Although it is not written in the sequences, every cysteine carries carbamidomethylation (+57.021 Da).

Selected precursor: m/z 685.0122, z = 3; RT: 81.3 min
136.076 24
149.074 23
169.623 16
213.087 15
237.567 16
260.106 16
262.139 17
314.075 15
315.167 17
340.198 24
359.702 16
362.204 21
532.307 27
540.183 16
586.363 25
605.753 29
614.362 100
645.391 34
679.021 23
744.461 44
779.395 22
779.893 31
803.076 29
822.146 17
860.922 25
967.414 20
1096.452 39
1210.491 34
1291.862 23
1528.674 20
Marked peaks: y3 at 362.204, y5 at 532.307, y6 at 645.391, y7 at 744.461, b2 at 260.106, b8 at 967.414, b9 at 1096.452, b10 at 1210.491, b10++ at 605.753
Peptide: MQSRFDMAENVVIVASQK (confidence 0.90)
Mods: none
Calculated monoisotopic mass: 2052.0132 Da
Cleavages seen: 8 of 17
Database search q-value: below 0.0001
Neutral mass: 2052.015 Da
Order not fixed by the main ion series: M1-Q2, S3-A8, V14-A15, S16-K18

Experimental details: The digest was prepared with trypsin. The instrument was Orbitrap Exploris 480, and the fragmentation method was HCD.